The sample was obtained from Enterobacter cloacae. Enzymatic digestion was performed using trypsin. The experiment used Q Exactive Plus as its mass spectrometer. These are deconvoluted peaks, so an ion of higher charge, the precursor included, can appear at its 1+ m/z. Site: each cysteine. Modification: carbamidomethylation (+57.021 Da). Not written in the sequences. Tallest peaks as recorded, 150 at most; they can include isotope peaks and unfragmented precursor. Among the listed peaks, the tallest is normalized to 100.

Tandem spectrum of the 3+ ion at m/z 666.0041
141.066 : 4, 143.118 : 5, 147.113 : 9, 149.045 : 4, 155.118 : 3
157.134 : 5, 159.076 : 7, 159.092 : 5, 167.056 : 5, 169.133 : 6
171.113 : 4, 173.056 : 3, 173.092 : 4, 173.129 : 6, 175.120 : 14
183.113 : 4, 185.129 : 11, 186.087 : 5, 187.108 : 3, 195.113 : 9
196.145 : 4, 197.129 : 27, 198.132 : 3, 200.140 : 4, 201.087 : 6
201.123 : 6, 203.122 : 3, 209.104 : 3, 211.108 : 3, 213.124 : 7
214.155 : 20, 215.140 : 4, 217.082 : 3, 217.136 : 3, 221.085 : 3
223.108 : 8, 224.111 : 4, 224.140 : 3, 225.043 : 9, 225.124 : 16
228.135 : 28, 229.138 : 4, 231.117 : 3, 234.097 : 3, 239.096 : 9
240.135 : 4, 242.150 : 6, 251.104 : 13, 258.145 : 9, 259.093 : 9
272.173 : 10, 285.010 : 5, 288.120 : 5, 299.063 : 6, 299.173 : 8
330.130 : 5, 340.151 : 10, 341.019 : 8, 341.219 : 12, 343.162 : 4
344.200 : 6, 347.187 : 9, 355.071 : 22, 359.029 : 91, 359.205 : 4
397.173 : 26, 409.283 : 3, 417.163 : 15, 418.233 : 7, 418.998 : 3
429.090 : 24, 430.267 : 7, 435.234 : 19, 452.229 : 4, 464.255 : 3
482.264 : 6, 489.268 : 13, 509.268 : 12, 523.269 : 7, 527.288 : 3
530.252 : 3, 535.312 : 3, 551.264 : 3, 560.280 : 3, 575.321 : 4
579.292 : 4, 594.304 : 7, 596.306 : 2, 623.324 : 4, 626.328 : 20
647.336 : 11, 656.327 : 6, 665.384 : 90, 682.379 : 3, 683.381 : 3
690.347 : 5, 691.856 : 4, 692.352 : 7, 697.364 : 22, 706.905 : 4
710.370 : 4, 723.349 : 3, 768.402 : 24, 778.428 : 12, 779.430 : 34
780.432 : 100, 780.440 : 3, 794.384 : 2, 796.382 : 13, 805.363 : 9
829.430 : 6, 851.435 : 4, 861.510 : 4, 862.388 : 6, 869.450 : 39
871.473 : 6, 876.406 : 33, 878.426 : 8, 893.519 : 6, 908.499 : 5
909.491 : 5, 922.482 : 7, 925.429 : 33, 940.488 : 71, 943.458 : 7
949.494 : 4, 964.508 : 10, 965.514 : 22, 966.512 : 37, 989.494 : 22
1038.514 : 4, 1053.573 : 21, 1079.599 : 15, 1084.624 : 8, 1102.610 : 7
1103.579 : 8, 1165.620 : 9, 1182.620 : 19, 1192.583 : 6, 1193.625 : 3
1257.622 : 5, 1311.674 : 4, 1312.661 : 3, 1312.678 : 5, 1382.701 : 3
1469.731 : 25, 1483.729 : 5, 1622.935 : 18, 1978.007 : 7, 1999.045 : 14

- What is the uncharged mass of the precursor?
  1994.990 Da, obtained as 3 × (m/z − 1.00728).

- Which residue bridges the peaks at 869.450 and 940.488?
  The peaks are 71.038 apart, matching alanine (A) with residue mass 71.037.

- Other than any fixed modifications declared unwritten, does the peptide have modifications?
  Modifications to report: none.

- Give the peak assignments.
  - 147.11: y(1) +K
- 418.23: y(4) +AAE
- 489.27: y(5) +A
- 626.33: y(6) +H
- 697.36: y(7) +A
- 768.40: y(8) +A
- 869.45: y(9) +T
- 435.23: y(9)^2+
- 940.49: y(10) +A
- 1053.57: y(11) +I
- 1182.62: y(12) +E
- 1311.67: y(13) +E
- 656.33: y(13)^2+
- 1382.70: y(14) +A
- 691.86: y(14)^2+
- 1469.73: y(15) +S
- 623.32: y(19)^3+
- 242.15: b(2) +QL
- 527.29: b(5) +DGL
- 258.15: y(2)-H2O
- 851.44: y(9)-H2O
- 922.48: y(10)-H2O
- 647.34: y(13)-H2O^2+
- 224.14: b(2)-H2O
- 225.12: b(2)-NH3
- 340.15: b(3)-NH3
- 397.17: b(4)-NH3
- 509.27: b(5)-H2O
- 596.31: b(6)-H2O
- 796.38: b(8)-H2O
- 925.43: b(9)-H2O
- 1038.51: b(10)-H2O
- 214.16: a(2)
- 288.12: internal SAE
- 330.13: internal AEE
- 343.16: internal AAAE
- 417.16: internal SAEE
- 1312.68: y(13) M+1

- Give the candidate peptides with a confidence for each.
  QLDGLSAEEIATAAHAAAEK
Assignment confidence: firm, 99%